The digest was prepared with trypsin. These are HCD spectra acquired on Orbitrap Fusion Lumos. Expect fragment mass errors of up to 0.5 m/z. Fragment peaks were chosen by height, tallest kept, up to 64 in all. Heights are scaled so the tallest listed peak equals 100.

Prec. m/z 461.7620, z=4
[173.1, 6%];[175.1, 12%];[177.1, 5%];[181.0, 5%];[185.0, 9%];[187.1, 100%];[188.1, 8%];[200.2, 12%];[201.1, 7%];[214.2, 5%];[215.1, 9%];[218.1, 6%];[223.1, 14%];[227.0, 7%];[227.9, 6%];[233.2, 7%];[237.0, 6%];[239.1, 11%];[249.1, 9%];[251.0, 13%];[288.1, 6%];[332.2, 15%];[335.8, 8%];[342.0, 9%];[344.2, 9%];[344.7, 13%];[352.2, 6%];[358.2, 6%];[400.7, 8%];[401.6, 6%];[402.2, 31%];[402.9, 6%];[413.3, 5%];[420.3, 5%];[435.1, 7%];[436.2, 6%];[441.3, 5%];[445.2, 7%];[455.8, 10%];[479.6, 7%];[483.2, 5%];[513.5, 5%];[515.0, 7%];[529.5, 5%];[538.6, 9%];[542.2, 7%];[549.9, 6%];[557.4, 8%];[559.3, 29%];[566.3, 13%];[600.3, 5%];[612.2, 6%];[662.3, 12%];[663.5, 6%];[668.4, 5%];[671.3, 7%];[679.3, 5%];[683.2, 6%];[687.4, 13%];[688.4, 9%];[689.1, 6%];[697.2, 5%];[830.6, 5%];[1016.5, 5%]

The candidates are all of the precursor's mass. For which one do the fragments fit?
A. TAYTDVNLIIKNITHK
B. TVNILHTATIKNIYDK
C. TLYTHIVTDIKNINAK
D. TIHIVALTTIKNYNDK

Best fit: C
Matched b and y ions: 4 for A, 6 for B, 14 for C and 8 for D.

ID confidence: 99%
Fragment matches: [(187.1, "a2"), (200.2, "y2-H2O"), (215.1, "b2"), (218.1, "y2"), (223.1, "y4++"), (332.2, "y3"), (344.2, "y6++"), (400.7, "y7++"), (445.2, "y4"), (542.2, "y5-NH3"), (559.3, "y5"), (687.4, "y6"), (1016.5, "y9")]